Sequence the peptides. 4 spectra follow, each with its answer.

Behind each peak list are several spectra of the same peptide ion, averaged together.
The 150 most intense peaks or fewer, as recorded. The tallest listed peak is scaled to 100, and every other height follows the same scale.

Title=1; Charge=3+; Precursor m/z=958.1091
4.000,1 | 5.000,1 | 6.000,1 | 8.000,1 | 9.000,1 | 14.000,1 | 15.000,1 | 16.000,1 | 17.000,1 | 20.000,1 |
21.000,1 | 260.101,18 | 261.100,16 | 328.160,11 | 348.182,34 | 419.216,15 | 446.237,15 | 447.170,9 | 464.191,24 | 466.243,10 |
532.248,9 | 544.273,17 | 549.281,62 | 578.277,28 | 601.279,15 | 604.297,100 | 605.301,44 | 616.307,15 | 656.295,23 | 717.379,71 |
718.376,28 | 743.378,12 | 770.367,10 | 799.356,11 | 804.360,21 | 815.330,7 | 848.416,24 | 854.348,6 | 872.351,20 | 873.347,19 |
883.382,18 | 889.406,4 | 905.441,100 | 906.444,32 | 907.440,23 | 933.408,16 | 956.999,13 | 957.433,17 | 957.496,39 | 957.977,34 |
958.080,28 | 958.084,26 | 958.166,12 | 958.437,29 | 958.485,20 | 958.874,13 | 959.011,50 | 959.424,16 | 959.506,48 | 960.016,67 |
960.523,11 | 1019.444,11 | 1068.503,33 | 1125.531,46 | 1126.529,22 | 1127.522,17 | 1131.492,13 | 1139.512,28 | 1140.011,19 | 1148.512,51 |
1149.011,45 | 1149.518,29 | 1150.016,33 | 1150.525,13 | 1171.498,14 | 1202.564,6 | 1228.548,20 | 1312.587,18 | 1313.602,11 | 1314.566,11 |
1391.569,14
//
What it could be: {"MQFGIPEESSLGDGLGEGYGMLGQAGSGK": "firm, 99%"}
Ion assignments: 905.441 y10, 604.297 y7, 717.379 y8, 1148.512 y24++, 1125.531 y12, 1149.011 y24++ iso1, 605.301 y7 iso1, 348.182 y4, 1068.503 y11, 1150.016 y24++ iso3, 906.444 y10 iso1, 1149.518 y24++ iso2, 1139.512 y24-H2O++, 718.376 y8 iso1, 958.084 p+++, 464.191 b4, 848.416 y9, 907.440 y10 iso2, 656.295 y14++, 1126.529 y12 iso1, 1140.011 y24-H2O++ iso1, 260.101 b2, 1127.522 y12 iso2, 446.237 internal QFGI, 419.216 y5, 1019.444 b9, 447.170 b4-NH3

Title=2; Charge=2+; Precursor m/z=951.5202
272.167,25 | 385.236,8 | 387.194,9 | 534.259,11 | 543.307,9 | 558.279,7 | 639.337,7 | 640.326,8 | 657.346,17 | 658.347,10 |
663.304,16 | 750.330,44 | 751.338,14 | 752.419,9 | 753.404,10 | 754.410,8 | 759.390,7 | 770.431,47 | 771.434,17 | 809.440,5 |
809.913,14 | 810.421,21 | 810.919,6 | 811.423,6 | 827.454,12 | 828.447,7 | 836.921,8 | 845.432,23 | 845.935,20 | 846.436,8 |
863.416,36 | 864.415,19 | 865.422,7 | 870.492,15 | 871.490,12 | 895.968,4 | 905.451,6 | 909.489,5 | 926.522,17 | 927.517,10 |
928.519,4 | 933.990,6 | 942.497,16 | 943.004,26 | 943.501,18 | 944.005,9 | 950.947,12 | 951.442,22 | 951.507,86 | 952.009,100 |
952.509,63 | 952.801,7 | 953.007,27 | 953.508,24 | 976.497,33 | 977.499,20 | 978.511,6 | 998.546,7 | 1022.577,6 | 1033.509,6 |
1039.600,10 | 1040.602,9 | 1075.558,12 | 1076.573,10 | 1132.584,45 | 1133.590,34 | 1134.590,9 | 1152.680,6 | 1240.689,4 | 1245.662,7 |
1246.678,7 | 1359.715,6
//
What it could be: {"LVATGTNIGVILSEFDPR": "firm, 99%"}
Ion assignments: 952.009 p++ iso1, 951.507 p++, 952.509 p++ iso2, 770.431 b8, 1132.584 y10, 750.330 y6, 863.416 y7, 1133.590 y10 iso1, 976.497 y8, 953.007 p++ iso3, 943.004 p-NH3++, 272.167 y2, 845.432 y16++, 810.421 b9-NH3, 977.499 y8 iso1, 845.935 y16++ iso1, 864.415 y7 iso1, 943.501 p-NH3++ iso1, 771.434 b8 iso1, 657.346 b7, 926.522 b10, 942.497 p-H2O++, 663.304 y5, 751.338 y6 iso1, 809.913 y15++, 827.454 b9, 1075.558 y9, 534.259 y4, 1039.600 b11, 753.404 b8-NH3, 658.347 b7 iso1, 1076.573 y9 iso1, 927.517 b10 iso1, 752.419 b8-H2O, 1040.602 b11 iso1, 543.307 b6, 1134.590 y10 iso2, 387.194 y3, 944.005 p-NH3++ iso2, 846.436 y16++ iso2, 754.410 b8-NH3 iso1, 385.236 b4, 836.921 y16-NH3++, 640.326 b7-NH3, 639.337 b7-H2O, 558.279 y10-NH3++, 759.390 y14++, 1245.662 y11, 1246.678 y11 iso1, 828.447 b9 iso1, 865.422 y7 iso2, 1022.577 b11-NH3, 978.511 y8 iso2, 811.423 b9-NH3 iso1, 1359.715 y12, 1152.680 b12, 809.440 b9-H2O, 909.489 b10-NH3, 928.519 b10 iso2

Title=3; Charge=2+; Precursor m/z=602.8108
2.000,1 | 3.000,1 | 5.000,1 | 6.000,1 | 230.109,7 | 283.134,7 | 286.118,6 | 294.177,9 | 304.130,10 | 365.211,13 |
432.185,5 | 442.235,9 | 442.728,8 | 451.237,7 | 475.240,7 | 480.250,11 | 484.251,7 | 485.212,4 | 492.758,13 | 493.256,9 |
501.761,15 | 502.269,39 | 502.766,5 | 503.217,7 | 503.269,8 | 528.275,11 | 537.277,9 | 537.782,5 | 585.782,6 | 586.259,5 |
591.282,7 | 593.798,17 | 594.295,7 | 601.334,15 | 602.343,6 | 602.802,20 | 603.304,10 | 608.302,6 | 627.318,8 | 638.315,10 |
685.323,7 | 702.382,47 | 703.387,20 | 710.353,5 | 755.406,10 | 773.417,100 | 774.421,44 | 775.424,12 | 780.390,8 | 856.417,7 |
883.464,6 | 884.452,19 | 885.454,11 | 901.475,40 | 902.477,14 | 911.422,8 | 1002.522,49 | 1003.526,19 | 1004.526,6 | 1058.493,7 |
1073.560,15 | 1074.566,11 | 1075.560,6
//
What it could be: {"MATQATVHAFK": "firm, 99%"}
Ion assignments: 773.417 y7, 1002.522 y9, 702.382 y6, 774.421 y7 iso1, 901.475 y8, 502.269 y4, 602.802 p++, 703.387 y6 iso1, 1003.526 y9 iso1, 884.452 y8-NH3, 593.798 p-H2O++, 1073.560 y10, 501.761 y9++, 902.477 y8 iso1, 492.758 y9-H2O++, 365.211 y3, 775.424 y7 iso2, 885.454 y8-NH3 iso1, 1074.566 y10 iso1, 528.275 y10-H2O++, 755.406 y7-H2O, 603.304 p++ iso1, 304.130 b3, 442.235 y8-H2O++, 537.277 y10++, 294.177 y2, 493.256 y9-H2O++ iso1, 911.422 b9, 442.728 y8-NH3++, 503.269 y4 iso1, 451.237 y8++, 685.323 b7-H2O, 1058.493 b10, 594.295 p-H2O++ iso1, 230.109 internal TQ, 503.217 b5, 286.118 b3-H2O, 883.464 y8-H2O, 1004.526 y9 iso2, 1075.560 y10 iso2, 586.259 b6-H2O, 432.185 b4, 537.782 y10++ iso1, 485.212 b5-H2O

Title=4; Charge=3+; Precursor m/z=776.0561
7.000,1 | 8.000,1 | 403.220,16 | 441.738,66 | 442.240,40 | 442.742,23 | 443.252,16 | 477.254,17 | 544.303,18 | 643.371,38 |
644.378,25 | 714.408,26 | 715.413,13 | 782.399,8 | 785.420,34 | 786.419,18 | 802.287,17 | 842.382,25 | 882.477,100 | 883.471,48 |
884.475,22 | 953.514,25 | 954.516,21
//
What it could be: {"LSPVFVAGPNM[Oxidation]DEAPPVWIDR": "good, 90%"}
Ion assignments: 882.477 y7, 441.738 y7++, 883.471 y7 iso1, 442.240 y7++ iso1, 643.371 b6, 785.420 y6, 714.408 b7, 644.378 b6 iso1, 953.514 y8, 842.382 y15++, 442.742 y7++ iso2, 884.475 y7 iso2, 954.516 y8 iso1, 544.303 b5, 786.419 y6 iso1, 477.254 y8++, 403.220 y3, 443.252 internal PVFV, 715.413 b7 iso1

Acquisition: The analysed material came from Zea mays. Spectra were acquired by CID fragmentation.